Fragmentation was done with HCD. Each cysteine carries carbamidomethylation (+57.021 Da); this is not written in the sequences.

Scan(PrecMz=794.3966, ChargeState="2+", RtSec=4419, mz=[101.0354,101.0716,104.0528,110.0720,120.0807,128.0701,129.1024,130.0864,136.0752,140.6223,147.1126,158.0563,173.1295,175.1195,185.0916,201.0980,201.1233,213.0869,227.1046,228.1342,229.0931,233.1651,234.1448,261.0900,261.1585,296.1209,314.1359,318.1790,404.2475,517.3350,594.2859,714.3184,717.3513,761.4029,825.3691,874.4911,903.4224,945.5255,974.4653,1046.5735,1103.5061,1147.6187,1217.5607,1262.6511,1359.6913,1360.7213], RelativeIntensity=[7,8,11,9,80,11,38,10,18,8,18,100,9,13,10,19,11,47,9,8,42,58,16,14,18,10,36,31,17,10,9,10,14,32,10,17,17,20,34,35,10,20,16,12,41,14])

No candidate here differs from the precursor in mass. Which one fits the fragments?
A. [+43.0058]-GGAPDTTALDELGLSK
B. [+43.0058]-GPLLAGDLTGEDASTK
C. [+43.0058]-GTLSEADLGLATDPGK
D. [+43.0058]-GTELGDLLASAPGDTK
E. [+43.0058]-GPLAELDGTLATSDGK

A - [+43.0058]-GGAPDTTALDELGLSK. The b and y ions that match come to 14 for A, 2 for B, 2 for C, 2 for D and 2 for E.

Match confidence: secure, 99%
Fragment ions:
147.1126 y(1)
234.1448 y(2)
404.2475 y(4)
517.3350 y(5)
761.4029 y(7)
874.4911 y(8)
945.5255 y(9)
1046.5735 y(10)
1147.6187 y(11)
1262.6511 y(12)
1359.6913 y(13)
101.0354 b(1)
158.0563 b(2)
229.0931 b(3)
129.1024 y(1)-H2O
130.0864 y(1)-NH3
201.0980 a(3)
173.1295 internal LS-CO
185.0916 internal PD-CO
201.1233 internal LS
213.0869 internal PD
314.1359 internal PDT